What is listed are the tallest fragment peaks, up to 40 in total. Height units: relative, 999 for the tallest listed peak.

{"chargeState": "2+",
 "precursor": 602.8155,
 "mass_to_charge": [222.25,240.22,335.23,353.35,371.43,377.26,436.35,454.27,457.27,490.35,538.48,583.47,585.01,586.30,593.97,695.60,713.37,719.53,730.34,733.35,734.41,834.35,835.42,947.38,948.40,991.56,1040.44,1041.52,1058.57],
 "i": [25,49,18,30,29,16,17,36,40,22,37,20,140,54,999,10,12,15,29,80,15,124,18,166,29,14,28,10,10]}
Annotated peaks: 240.22: b2-H2O; 353.35: b3-H2O; 371.43: b3; 454.27: b4-H2O; 457.27: y3; 538.48: y8++; 586.30: y4; 593.97: p-H2O++; 730.34: b6-H2O; 733.35: y5; 734.41: y5 13C; 834.35: y6; 835.42: y6 13C; 947.38: y7; 948.40: y7 13C; 1040.44: b8-H2O
First choice: EKLTFEYFK
ID confidence: very strong, 99%
Alternative assignments: none in contention
PTMs: none | Elemental formula: C59H85N11O16 | Explained intensity: 84% | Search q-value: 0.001 | Order not shown by the fragments: Y7-K9

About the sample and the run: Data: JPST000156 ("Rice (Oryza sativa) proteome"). Sampled organism(s): Oryza sativa. Experimental condition: material: undifferentiated cultured cells; extract: tryptic digest. The peptides result from digestion with trypsin. The experiment used LTQ Orbitrap as its mass spectrometer. Low-resolution MS/MS; allow 0.5 m/z on fragment masses.